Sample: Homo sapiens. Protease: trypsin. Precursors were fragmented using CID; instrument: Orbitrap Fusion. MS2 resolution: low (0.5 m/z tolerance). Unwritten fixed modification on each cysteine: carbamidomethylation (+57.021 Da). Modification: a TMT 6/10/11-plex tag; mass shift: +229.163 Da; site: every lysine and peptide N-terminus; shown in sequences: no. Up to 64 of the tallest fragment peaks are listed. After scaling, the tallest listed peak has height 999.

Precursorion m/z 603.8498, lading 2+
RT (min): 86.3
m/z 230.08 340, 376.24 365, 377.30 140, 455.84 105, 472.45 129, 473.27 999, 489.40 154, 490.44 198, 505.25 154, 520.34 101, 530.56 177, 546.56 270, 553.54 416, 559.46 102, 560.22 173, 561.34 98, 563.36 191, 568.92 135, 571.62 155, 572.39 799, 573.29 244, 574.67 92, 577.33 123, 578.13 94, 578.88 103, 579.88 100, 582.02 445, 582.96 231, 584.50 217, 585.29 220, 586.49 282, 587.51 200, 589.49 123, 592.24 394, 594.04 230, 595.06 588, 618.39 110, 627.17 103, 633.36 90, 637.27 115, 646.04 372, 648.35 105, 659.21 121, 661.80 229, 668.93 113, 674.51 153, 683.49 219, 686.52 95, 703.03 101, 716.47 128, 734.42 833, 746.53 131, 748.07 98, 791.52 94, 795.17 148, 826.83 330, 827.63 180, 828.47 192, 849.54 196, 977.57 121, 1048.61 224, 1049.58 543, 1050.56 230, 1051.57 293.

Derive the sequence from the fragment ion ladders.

The neutral mass calculated from the precursor m/z 603.8498 and charge 2+ is 1205.685 Da.

y ions: C-terminus first, starting mass water plus a proton (19.018):
y1 376.24: +357.22 = K(+229.16)
y2 490.44: +114.20 = N
y4 734.42: +243.98 = a gap consistent with D + E, or F + P, or L/I + M, or M(+15.99) + P
y5 849.54: +115.12 = D
Remaining mass between the last y ion and MH+: 357.15 = a gap consistent with Q, or A + G, after taking off the terminal +229.16

The b-ion series, read from the N-terminus, with a start of 1.007 (one proton):
b 473.27: +472.26 = a gap consistent with D + Q, or E + N, or G + W, or R + S, after taking off the terminal +229.16
b 586.49: +113.22 = L/I
Subtract the last b ion from the whole peptide (MH+, less water): 602.19 = an open gap

From b 586.49, y 490.44 and the neutral mass: 130.77 = M

Partial sequence: [357.15]DLMNK. Each L may be isoleucine.

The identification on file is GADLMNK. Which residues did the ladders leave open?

- (+229.16)-GA: calculated 357.222, observed 357.15
Calculated mass 1205.684 Da; observed 1205.685 Da.

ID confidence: high, 90%
Matched peaks:
b3	473.27
y4	734.42
prec-H2O++	595.06
y1	376.24
b4	586.49
y2	490.44
y5	849.54